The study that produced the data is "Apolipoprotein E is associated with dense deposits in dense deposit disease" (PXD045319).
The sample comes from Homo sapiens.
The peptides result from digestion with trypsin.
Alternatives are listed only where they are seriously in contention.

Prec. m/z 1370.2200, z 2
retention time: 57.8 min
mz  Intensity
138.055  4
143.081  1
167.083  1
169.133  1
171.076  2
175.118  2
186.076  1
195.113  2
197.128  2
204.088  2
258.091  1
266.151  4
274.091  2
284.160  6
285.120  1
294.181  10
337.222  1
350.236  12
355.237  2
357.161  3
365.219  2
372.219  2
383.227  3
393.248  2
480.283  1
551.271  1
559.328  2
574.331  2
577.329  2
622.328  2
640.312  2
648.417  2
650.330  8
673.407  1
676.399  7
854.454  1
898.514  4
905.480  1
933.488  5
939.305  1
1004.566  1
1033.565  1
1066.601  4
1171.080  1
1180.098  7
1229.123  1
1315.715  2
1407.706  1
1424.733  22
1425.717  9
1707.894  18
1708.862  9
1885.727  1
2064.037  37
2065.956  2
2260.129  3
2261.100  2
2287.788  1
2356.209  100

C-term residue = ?
Arginine, symbol R.

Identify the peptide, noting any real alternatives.
VPSVPPVPC(+57.02)VPSVPC(+57.02)TPAPQVGTQIR (confidence 99%)

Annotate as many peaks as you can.
2064.037: y19 | 1424.733: y13 | 1707.894: y16 | 294.181: internal VPP | 650.330: internal PPVPC(+57.02)V | 676.399: b7 | 284.160: b3 | 933.488: b9 | 266.151: b3-H2O | 898.514: y8 | 1066.601: y10 | 2260.129: y21 | 383.227: b4 | 357.161: internal VPC(+57.02) | 365.219: b4-H2O | 355.237: a4 | 574.331: y5 | 393.248: internal VPPV | 640.312: internal PC(+57.02)VPSV | 577.329: b6 | 1315.715: b13 | 559.328: b6-H2O | 197.128: b2 | 175.118: y1 | 1407.706: y13-NH3 | 480.283: b5 | 854.454: y16++ | 673.407: y6 | 169.133: a2

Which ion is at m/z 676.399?
m/z 676.399 is due to b7, that is, the first 7 residues (VPSVPPV), charge 1+.

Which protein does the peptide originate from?
Keratin, type I cuticular Ha6 (KRT36, O76013), residues 419 to 444.

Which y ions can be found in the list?
y1, y5, y6, y8, y10, y13, y16, y19 and y21.